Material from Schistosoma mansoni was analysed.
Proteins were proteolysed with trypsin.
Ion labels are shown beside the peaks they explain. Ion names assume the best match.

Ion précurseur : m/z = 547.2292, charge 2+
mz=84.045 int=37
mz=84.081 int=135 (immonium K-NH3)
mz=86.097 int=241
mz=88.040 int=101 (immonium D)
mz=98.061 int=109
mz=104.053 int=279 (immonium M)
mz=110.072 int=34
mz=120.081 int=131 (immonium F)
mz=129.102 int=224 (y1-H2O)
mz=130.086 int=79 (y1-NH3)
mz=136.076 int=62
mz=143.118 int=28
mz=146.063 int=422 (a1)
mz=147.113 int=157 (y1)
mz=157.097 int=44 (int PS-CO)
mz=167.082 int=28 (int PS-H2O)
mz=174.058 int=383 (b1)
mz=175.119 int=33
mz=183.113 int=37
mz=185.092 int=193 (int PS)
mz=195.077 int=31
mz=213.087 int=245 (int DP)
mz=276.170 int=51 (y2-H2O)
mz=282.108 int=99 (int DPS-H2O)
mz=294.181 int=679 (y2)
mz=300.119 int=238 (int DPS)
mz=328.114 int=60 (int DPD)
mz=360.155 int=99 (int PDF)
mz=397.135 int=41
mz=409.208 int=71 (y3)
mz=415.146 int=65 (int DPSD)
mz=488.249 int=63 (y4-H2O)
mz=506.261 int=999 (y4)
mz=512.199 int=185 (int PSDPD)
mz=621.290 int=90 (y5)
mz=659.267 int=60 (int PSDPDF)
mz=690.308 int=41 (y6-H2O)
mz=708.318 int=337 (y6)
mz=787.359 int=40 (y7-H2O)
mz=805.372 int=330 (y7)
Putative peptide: [Acetyl]-MDPSDPDFK - high, 99%
Mods: acetylation on the N-terminus; Molecular formula: C47H68N10O18S; Calculated monoisotopic mass: 1092.4434 Da; Mass error: +0.4 ppm; Share of listed intensity explained: 90%; Cleavages seen: 8 of 8; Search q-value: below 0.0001; Measured neutral mass: 1092.444 Da; Order not shown by the fragments: none